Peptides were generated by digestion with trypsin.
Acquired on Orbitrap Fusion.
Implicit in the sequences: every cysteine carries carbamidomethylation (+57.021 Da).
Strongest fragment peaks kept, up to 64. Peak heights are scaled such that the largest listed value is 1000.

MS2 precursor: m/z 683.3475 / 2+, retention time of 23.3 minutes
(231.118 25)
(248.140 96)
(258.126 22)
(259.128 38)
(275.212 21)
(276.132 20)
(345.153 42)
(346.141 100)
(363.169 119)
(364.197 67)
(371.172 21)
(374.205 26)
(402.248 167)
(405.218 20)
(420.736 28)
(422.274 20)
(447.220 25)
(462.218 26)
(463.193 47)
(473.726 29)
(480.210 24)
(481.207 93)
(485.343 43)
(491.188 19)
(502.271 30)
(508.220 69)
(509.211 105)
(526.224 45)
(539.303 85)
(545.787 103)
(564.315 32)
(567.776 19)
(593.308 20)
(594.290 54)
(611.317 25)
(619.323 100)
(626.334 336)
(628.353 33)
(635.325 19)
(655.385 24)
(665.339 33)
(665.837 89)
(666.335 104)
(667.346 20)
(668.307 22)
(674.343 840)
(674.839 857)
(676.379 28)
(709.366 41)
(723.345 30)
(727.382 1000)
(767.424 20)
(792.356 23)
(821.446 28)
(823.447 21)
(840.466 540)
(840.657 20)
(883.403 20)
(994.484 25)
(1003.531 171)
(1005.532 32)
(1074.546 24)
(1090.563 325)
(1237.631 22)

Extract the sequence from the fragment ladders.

A precursor at m/z 683.3475 with charge 2+ means a neutral mass of 1364.680 Da.

In the y series, reading runs from the C-terminus and begins at water plus a proton (19.018):
y ion 402.248: +383.230 = an unresolved gap
y ion 539.303: +137.055 = H
y ion 626.334: +87.031 = S
y ion 727.382: +101.048 = T
y ion 840.466: +113.084 = L/I
y ion 1003.531: +163.065 = Y
y ion 1090.563: +87.032 = S
y ion 1237.631: +147.068 = F
Remaining mass between the last y ion and MH+: 128.06 = Q

b-ion ladder, read starting at the N-terminus, from a single proton (1.007):
b2 276.132: +275.125 = a mass that would fit F + Q, or K + M(+15.99)
b3 363.169: +87.037 = S
b4 526.224: +163.055 = Y

Putting the steps together: QFSYLTSH(383.230 Da). This is not a full sequence. Any L could be I.

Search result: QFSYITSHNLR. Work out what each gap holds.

NLR weighs 383.228, for the gap of 383.230.
Peptide mass: 1364.684 Da (calculated).

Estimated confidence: near certain, 99%
Peak labels:
a2	248.140
b2-H2O	258.126
b2	276.132
b3-H2O	345.153
b3-NH3	346.141
b3	363.169
y6 2+	364.197
y3	402.248
y7 2+	420.736
b8-H2O 2+	473.726
y8 2+	502.271
b4-H2O	508.220
b4-NH3	509.211
b4	526.224
y4	539.303
y9 2+	545.787
y10 2+	619.323
y5	626.334
precursor-H2O 2+	674.343
precursor-NH3 2+	674.839
y6-H2O	709.366
b6-NH3	723.345
y6	727.382
y7-NH3	823.447
y7	840.466
y8	1003.531
y9	1090.563
y10	1237.631